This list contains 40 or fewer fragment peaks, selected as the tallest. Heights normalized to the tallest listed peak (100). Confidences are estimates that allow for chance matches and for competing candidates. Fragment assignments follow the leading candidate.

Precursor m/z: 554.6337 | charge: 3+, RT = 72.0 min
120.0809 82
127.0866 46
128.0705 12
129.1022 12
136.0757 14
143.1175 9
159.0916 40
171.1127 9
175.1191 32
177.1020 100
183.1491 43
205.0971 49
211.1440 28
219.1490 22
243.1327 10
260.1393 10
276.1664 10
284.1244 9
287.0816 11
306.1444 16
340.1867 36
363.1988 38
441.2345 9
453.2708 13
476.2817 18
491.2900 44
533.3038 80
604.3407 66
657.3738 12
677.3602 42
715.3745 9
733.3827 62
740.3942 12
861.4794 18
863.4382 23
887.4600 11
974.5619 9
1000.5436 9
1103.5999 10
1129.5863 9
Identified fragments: -
Shortlist: no confident match
Measured neutral mass: 1660.879 Da

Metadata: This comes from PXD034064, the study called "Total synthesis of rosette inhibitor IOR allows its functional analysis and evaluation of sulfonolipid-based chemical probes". For digestion, trypsin was used.